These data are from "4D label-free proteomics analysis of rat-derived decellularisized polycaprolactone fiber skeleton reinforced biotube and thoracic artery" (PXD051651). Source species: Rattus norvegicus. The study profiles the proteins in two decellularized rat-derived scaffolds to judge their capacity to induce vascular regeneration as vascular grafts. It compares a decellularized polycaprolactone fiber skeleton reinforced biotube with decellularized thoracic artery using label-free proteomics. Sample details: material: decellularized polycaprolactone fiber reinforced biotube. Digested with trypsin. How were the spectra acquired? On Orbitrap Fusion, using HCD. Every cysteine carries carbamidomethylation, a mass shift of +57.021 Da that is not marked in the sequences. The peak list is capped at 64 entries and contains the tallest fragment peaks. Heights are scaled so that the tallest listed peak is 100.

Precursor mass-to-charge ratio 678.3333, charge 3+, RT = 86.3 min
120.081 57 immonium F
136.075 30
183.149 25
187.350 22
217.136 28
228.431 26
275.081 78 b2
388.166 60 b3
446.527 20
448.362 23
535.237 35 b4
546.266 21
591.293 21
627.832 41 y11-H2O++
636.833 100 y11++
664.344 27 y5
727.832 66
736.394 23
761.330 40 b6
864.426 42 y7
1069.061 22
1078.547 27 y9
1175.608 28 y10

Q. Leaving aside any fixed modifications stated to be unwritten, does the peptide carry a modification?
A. No modifications to list.

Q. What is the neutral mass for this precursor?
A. (m/z − 1.00728) × 3 = 2031.978 Da.

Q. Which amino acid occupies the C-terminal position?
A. The residue is lysine (K).

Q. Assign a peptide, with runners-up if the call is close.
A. {"NCLFPEPPTIEAPCFLK": "99%"}

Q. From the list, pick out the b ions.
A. b2, b3, b4 and b6.

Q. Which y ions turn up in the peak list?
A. y5, y7, y9, y10 and y11.